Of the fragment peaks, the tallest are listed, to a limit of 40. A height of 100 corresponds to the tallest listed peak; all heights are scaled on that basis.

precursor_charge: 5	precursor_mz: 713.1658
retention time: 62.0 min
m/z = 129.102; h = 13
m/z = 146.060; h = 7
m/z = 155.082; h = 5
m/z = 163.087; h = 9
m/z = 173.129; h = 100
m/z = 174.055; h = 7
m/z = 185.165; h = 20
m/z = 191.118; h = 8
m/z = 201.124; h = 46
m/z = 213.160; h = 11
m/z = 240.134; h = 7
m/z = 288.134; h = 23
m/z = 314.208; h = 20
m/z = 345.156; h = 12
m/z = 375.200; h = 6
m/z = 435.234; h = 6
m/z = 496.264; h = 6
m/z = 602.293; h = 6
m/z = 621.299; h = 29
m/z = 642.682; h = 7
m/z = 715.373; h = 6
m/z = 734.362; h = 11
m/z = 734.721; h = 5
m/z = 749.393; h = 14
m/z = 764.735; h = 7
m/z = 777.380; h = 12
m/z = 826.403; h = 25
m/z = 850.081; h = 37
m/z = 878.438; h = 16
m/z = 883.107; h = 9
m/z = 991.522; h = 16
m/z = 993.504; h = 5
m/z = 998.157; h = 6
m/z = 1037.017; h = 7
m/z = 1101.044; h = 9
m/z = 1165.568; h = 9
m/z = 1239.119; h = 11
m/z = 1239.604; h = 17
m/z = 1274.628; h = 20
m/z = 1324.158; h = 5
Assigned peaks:
| m/z | ion |
|---|---|
| 435.234 | y3 +YPR |
| 621.299 | y5 +GE |
| 749.393 | y6 +K |
| 375.200 | y6 2+ |
| 878.438 | y7 +E |
| 991.522 | y8 +L |
| 496.264 | y8 2+ |
| 993.504 | y16 2+ |
| 1037.017 | y17 2+ +S |
| 1101.044 | y18 2+ +Q |
| 734.362 | y18 3+ |
| 1165.568 | y19 2+ +E |
| 777.380 | y19 3+ |
| 826.403 | y20 3+ +F |
| 1274.628 | y21 2+ +A |
| 850.081 | y21 3+ |
| 1324.158 | y22 2+ +V |
| 883.107 | y22 3+ |
| 201.124 | b2 +SI |
| 314.208 | b3 +I |
| 173.129 | a2 |
| 155.082 | int GP |
| 185.165 | int IV-CO |
| 213.160 | int IV |
| 288.134 | int PW(kyn) |
| 345.156 | int GPW(kyn) |
Matches:
  SIIVSAGPW(kyn)VAFEQSNFRGEMFILEKGEYPR - 35%

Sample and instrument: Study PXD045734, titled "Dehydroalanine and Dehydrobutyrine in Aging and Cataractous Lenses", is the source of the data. The sample material stems from Homo sapiens. Digested with trypsin. Acquisition: HCD on Q Exactive.